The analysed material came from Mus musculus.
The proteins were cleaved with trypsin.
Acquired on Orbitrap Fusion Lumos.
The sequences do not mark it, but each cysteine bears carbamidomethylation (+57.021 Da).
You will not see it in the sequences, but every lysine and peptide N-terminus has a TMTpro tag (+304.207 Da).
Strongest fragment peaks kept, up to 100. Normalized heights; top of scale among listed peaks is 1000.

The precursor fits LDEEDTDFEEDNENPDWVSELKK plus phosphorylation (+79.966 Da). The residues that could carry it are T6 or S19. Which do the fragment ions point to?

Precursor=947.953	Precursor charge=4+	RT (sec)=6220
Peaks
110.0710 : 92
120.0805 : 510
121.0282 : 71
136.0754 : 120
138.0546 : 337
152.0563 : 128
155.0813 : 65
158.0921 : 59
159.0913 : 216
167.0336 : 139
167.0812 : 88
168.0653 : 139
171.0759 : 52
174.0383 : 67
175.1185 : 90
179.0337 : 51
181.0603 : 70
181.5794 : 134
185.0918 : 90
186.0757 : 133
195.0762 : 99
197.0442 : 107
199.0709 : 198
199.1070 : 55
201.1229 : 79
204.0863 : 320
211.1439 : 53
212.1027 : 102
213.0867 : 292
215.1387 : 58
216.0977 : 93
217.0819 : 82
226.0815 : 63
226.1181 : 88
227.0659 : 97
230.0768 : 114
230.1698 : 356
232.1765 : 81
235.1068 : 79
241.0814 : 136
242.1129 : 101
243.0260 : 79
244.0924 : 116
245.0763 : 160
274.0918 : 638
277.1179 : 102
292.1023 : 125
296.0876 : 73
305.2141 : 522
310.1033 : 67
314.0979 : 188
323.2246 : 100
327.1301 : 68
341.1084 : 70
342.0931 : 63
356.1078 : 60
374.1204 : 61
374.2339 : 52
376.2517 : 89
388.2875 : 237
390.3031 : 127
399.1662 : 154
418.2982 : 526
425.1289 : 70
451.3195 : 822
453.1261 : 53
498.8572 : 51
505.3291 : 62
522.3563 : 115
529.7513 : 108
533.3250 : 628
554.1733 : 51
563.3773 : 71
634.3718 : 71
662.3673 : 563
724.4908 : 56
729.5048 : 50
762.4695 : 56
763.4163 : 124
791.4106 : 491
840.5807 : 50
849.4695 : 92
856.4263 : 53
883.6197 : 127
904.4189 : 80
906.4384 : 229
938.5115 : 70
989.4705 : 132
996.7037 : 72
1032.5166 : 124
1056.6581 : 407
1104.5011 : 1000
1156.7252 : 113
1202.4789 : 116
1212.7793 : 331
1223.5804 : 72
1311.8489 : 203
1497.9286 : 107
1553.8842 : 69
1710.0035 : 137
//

Supporting ion data: y5 at 1212.7793, y6 at 1311.8489 and y9 at 1710.0035. Fit: T6, not S19. It sits on T6: LDEEDT(ph)DFEEDNENPDWVSELKK.

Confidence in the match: near certain
Identified fragments:
ion	m/z
Imm-F	120.08
Imm-W	159.09
internal PD-CO	185.09
internal SE-H2O	199.07
internal NP	212.10
internal PD	213.09
internal NE-CO	216.10
internal SE	217.08
internal NE-H2O	226.08
internal DE-H2O	227.07
internal DN	230.08
internal NE	244.09
internal DE	245.08
internal FE	277.12
whole tag	305.21
internal NPD	327.13
internal DEE-H2O	356.11
internal DEE	374.12
a1	390.30
internal PDW	399.17
b1	418.30
y1	451.32
y3++	498.86
a2	505.33
b2	533.33
y4++	563.38
a3	634.37
b3	662.37
internal SELK	762.47
a4	763.42
b4	791.41
y2	883.62
b5	906.44
b6-H3PO4	989.47
y3	996.70
b7-H3PO4	1104.50
b7	1202.48
y5	1212.78
y6	1311.85
y7	1497.93
y9	1710.00